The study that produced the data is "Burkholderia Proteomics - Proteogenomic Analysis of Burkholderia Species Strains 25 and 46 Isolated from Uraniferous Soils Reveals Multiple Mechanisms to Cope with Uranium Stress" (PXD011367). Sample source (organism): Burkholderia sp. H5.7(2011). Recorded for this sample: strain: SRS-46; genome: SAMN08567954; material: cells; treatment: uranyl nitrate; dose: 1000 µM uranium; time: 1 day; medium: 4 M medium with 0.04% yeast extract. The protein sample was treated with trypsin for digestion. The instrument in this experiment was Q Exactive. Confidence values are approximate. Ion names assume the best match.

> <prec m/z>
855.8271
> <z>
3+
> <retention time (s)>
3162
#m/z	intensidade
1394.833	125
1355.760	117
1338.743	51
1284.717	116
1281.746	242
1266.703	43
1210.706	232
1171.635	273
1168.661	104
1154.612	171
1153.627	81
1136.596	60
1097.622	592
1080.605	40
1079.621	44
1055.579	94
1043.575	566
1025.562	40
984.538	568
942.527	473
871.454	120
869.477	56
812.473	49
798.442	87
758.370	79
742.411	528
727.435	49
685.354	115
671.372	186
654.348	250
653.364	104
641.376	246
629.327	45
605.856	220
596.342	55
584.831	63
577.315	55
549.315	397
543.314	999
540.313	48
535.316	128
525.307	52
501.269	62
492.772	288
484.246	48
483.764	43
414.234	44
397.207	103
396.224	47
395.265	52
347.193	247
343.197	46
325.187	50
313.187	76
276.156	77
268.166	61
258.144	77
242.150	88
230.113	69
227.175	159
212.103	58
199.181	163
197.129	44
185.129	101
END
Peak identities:
276.156 y2
347.193 y3
543.314 y5
671.372 y6
1043.575 y10
1171.635 y11
1284.717 y12
1355.760 y13
227.175 b2
727.435 b7
984.538 b9
492.772 b9^2
1097.622 b10
549.315 b10^2
1210.706 b11
605.856 b11^2
1281.746 b12
641.376 b12^2
1394.833 b13
258.144 y2-H2O
525.307 y5-H2O
653.364 y6-H2O
654.348 y6-NH3
1025.562 y10-H2O
1153.627 y11-H2O
1154.612 y11-NH3
577.315 y11-H2O^2
1266.703 y12-H2O
395.265 b4-H2O
483.764 b9-H2O^2
1079.621 b10-H2O
1080.605 b10-NH3
540.313 b10-H2O^2
199.181 a2
185.129 int IA
197.129 int PV
212.103 int TQ-H2O
230.113 int TQ
242.150 int LQ
268.166 int PVA
313.187 int ALQ
325.187 int QPV
343.197 int VKD
396.224 int QPVA
397.207 int PVAE
414.234 int VKDA
Best match: LLSVKDAQELIALQASLTQPVAEK
ID confidence: 99%
Modifications: none
Calculated monoisotopic mass: 2564.4425 Da
Precursor error: +6.6 ppm
Explained intensity: 78%
Backbone bonds with an ion: 12 of 23
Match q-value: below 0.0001
Observed mass: 2564.459 Da
Order not shown by the fragments: S3-A7, Q8-E9, A15-T18, P20-V21, E23-K24